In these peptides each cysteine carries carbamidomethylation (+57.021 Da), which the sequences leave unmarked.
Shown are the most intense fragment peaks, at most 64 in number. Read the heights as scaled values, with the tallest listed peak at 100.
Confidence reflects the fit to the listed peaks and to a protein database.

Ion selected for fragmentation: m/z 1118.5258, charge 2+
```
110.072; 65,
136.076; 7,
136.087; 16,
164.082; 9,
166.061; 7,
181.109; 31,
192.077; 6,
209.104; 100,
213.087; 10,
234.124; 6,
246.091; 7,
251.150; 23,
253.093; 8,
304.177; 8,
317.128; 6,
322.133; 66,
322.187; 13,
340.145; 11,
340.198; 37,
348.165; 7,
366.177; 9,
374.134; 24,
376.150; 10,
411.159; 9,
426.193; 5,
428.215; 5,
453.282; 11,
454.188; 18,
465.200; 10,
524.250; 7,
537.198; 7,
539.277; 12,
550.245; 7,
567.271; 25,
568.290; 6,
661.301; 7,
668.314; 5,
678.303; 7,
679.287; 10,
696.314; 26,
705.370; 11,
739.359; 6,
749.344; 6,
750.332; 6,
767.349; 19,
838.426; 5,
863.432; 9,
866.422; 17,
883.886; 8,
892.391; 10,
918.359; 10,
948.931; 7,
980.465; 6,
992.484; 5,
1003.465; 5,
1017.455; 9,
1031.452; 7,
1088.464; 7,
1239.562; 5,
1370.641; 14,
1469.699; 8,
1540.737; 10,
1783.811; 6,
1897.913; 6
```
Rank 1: HAMNLEAVNTYEGTHDIHAL
P(correct): 99%
Other possibilities: none in contention
Molecular formula: C96H146N28O32S; Theoretical neutral mass: 2235.0379 Da; Mass error: -0.4 ppm; Matched intensity: 77%; Bonds covered: 14 of 19; Neutral mass: 2235.037 Da; Residues whose order the peaks leave open: H1-A2, T10-Y11, G13-T14, H15-D16, A19-L20
Peak identities: 340.198 (y3) | 453.282 (y4) | 705.370 (y6) | 863.432 (y8) | 992.484 (y9) | 1370.641 (y12) | 1469.699 (y13) | 1540.737 (y14) | 209.104 (b2) | 340.145 (b3) | 454.188 (b4) | 567.271 (b5) | 696.314 (b6) | 767.349 (b7) | 866.422 (b8) | 980.465 (b9) | 892.391 (b16^2) | 948.931 (b17^2) | 1017.455 (b18^2) | 322.187 (y3-18) | 322.133 (b3-18) | 550.245 (b5-17) | 678.303 (b6-18) | 679.287 (b6-17) | 749.344 (b7-18) | 750.332 (b7-17) | 883.886 (b16-17^2) | 181.109 (a2) | 426.193 (a4) | 539.277 (a5) | 739.359 (a7) | 838.426 (a8) | 246.091 (internal-MN) | 251.150 (internal-IH) | 253.093 (internal-HD) | 317.128 (internal-AMN) | 366.177 (internal-HDI) | 428.215 (internal-NLEA) | 110.072 (imm(H)) | 136.076 (imm(Y))

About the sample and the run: Species of origin: Homo sapiens. Fragmentation | HCD.